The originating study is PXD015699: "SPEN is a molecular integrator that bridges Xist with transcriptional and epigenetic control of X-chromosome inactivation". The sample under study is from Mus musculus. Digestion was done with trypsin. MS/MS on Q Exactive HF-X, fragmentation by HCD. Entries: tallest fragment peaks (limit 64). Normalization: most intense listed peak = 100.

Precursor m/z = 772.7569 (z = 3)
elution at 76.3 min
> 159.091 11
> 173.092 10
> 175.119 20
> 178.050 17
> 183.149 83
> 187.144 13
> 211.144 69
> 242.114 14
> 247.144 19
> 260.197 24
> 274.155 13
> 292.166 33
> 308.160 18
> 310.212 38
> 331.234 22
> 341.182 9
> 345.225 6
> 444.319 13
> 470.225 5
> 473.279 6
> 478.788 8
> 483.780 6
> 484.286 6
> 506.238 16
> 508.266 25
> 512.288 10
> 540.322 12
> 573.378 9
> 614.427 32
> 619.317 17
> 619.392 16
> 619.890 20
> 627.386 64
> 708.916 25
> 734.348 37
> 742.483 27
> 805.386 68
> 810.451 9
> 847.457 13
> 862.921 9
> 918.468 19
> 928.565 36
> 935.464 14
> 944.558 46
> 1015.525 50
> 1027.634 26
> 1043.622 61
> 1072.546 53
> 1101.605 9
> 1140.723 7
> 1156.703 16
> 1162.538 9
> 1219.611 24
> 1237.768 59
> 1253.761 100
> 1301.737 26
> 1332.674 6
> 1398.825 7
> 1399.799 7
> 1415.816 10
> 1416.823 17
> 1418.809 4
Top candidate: EAGFKRPVVLFGPIADIAMER - 0.99
Mods: none
Calculated monoisotopic mass: 2315.2460 Da
Precursor error: +1.2 ppm
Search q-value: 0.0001
Organism: Mus musculus
Observed mass: 2315.249 Da
Labelled peaks:
- 173.092: a2
- 175.119: y1
- 483.780: b9-H2O(2+)
- 484.286: b9-H2O(2+) isotope
- 506.238: y4
- 508.266: y9(2+)
- 540.322: b10-H2O(2+)
- 619.317: y5
- 734.348: y6
- 805.386: y7
- 918.468: y8
- 1015.525: y9
- 1072.546: y10
- 1219.611: y11
- 1301.737: b12
- 1332.674: y12